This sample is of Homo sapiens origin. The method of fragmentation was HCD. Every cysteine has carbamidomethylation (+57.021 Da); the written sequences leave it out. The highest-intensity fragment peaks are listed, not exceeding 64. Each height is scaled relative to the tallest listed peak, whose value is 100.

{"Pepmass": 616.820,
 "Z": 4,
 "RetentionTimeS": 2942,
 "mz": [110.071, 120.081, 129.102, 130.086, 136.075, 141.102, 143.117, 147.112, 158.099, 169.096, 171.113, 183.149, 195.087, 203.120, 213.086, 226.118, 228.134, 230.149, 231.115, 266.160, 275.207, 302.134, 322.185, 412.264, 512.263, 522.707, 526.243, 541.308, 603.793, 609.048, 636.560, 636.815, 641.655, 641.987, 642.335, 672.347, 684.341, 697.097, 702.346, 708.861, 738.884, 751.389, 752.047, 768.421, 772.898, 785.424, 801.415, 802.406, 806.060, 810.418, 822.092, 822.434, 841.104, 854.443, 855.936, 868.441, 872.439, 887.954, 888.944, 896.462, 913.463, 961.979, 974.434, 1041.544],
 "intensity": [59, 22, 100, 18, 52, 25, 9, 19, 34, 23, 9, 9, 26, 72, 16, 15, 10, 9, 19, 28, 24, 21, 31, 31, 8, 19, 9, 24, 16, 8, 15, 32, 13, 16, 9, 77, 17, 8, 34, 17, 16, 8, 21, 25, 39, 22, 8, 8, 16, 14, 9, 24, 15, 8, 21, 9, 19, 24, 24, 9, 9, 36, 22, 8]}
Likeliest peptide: PLTTKPDYAGHQLQQIMEHKK at M+1
Confidence in the match: fairly confident, 85%
Not ruled out: PLTTKPDYAGHQ(deam)LQQIMEHKK, doubtful, 5%
The 1 Da shift has two readings: isotope or deamidation.
Mods: none
Calculated mass: 2462.2740 Da
Explained intensity: 46%
From protein: Snurportin-1 (SNUPN, O95149)
Position in protein: 294-314
Protein's organism: Homo sapiens
Measured neutral mass: 2463.251 Da (M+1 peak)
Residues the ladder does not order: P1-T4, K5-P6, Y8-A9, G10-L13
Assignments under the best match:
- y1, 147.112
- y2, 275.207
- y3, 412.264
- y4, 541.308
- y5, 672.347
- y6, 785.424
- y8, 1041.544
- y12(2+), 738.884
- y14(2+), 855.936
- y15(2+), 913.463
- y17(3+), 684.341
- b16(2+), 896.462
- b17(2+), 961.979
- b17(3+), 641.655
- y1-H2O, 129.102
- y1-NH3, 130.086
- y6-NH3, 768.421
- y8-H2O(2+), 512.263
- b16-NH3(2+), 887.954
- a2, 183.149
- int. MEHK, 526.243
- immonium H, 110.071
- immonium Y, 136.075
- b17(3+) M+1, 641.987